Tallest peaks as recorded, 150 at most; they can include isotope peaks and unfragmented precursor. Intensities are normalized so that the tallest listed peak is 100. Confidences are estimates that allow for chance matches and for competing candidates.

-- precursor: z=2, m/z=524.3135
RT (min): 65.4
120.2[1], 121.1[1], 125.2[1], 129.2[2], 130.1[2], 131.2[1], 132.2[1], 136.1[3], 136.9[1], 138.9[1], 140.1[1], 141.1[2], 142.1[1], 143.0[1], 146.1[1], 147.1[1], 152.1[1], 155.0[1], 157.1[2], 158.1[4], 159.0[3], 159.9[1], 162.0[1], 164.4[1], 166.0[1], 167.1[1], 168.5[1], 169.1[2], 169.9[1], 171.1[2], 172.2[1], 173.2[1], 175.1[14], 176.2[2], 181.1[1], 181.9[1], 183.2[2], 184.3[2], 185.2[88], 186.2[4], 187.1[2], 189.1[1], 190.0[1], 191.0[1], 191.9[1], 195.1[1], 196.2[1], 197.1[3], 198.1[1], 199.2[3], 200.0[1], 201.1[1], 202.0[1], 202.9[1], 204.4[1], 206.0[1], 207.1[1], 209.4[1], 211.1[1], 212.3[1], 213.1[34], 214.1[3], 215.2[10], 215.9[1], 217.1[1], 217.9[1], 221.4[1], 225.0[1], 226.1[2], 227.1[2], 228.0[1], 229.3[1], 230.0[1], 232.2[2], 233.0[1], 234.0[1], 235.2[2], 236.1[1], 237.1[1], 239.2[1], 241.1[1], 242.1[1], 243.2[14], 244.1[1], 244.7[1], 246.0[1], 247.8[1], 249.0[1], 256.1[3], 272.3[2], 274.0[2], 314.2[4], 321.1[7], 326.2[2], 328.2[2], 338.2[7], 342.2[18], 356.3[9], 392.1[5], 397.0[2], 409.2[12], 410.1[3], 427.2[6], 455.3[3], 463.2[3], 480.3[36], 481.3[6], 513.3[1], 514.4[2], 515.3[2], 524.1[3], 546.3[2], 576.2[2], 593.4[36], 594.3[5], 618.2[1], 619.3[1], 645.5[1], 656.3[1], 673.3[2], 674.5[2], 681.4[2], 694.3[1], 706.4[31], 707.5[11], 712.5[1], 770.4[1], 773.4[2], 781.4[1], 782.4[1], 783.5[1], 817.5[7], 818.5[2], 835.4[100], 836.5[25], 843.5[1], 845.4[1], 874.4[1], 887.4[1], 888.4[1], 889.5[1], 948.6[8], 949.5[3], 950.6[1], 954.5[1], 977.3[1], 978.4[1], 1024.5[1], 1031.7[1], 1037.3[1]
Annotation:
mz,ion
175.1,y1
338.2,y2
409.2,y3
480.3,y4
593.4,y5
706.4,y6
835.4,y7
948.6,y8
213.1,b2
342.2,b3
455.3,b4
157.1,y1-H2O
158.1,y1-NH3
321.1,y2-NH3
392.1,y3-NH3
463.2,y4-NH3
817.5,y7-H2O
185.2,a2
314.2,a3
136.1,Imm-Y
410.1,y3+i
481.3,y4+i
594.3,y5+i
707.5,y6+i
818.5,y7-H2O+i
836.5,y7+i
949.5,y8+i
Peptide: VIELIAAYR (99%)
Molecular formula: C49H82N12O13 | Calculated mass: 1046.6124 Da | Mass error: +0.0 ppm | Share of listed intensity explained: 75% | Bonds covered: 8 of 8 | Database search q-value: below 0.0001 | Taxon: Mycolicibacterium smegmatis

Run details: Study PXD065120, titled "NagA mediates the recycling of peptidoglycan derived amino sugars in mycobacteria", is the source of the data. Origin (species): Mycolicibacterium smegmatis. Conditions of this sample: material: whole cells; medium: Middlebrook 7H9; time: mid-exponential phase (OD600 0.8); genotype: nagA deletion mutant. Protease for the digest: trypsin. Instrument = Orbitrap Fusion. Fragment masses are of low resolution, good to about 0.5 m/z.